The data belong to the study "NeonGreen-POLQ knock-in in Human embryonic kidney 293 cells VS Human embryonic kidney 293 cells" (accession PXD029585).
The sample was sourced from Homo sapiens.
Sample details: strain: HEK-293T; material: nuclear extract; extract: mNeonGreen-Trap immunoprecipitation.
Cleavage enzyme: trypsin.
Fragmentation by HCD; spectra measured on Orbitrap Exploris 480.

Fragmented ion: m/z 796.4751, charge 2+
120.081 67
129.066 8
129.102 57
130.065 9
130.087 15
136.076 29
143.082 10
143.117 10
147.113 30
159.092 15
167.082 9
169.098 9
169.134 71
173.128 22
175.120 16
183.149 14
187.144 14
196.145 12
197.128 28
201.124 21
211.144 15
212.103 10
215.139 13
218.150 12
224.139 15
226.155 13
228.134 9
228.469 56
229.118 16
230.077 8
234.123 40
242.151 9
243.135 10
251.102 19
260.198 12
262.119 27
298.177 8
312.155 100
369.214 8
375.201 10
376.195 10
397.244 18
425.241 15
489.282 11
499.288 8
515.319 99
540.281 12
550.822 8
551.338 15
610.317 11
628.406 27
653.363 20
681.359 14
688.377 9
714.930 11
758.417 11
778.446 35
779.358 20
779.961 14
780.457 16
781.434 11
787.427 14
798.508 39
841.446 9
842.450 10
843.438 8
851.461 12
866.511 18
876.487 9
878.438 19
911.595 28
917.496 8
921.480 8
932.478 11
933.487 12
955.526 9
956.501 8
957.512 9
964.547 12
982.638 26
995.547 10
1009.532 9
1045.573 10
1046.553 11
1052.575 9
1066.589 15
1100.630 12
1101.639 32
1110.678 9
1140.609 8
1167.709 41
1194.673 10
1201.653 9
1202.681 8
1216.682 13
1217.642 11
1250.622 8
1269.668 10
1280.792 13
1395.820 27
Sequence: PVDLGQALGLLPSLAK
Conf.: firm, 99%
Modifications: none; Elemental formula: C73H126N18O21; Calculated mass: 1590.9345 Da; Mass error: +0.7 ppm; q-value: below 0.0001; Protein's organism: Homo sapiens; Neutral mass: 1590.936 Da; Residues whose order the peaks leave open: P1-V2, P12-L14
Peaks accounted for:
129.102: y1-H2O
130.087: y1-NH3
147.113: y1
169.134: a2
197.128: b2
201.124: y2-NH3
218.150: y2
242.151: internal-ALG
298.177: internal-LPS
312.155: b3
369.214: internal-PSLA
397.244: a4
425.241: b4
515.319: y5
610.317: b6
628.406: y6
653.363: a7
681.359: b7
798.508: y8
851.461: b9
911.595: y9
964.547: b10
982.638: y10
1110.678: y11
1167.709: y12
1280.792: y13
1395.820: y14